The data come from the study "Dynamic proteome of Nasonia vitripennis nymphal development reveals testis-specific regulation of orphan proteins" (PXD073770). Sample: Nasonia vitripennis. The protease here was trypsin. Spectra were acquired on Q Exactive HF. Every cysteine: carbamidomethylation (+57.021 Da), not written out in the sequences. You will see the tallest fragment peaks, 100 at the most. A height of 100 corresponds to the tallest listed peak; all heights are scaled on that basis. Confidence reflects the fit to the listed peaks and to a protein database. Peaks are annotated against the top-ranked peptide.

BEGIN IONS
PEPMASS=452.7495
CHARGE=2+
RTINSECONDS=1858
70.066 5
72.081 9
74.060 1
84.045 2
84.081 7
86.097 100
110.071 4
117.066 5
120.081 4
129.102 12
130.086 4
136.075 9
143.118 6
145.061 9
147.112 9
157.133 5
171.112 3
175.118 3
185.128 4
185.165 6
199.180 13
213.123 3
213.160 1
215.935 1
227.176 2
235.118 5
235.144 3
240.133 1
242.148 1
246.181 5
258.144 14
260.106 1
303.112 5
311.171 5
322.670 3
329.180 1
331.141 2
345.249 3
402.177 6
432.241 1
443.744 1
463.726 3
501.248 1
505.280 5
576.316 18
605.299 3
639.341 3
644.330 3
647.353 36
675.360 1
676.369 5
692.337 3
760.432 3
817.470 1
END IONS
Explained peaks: y1 147.112; y2 246.181; y3 345.249; y4 505.280; y5 576.316; y6 647.353; y7 760.432; b2 145.061; b3 258.144; b4 329.180; y1-H2O 129.102; y1-NH3 130.086; b3-H2O 240.133; b4-H2O 311.171; a2 117.066; precursor-H2O²⁺ 443.744; int(GL-CO) 143.118; int(LA-CO) 157.133; int(GL) 171.112; int(LA) 185.128; int(GLA) 242.148; int(CV) 260.106; int(AAC) 303.112; int(ACV) 331.141; int(AACV) 402.177; V immonium 72.081; K-NH3 immonium 84.081; L/I immonium 86.097
Potential peptides: {"SGLAACVVK": "99%"}
Mods: only the fixed ones
Monoisotopic mass: 903.4848 Da
Mass error: -0.4 ppm
Protein: Kelch-like protein diablo (A0A7M7Q1C6)
Protein positions: 603-611
Protein's organism: Nasonia vitripennis
Order not shown by the fragments: S1-G2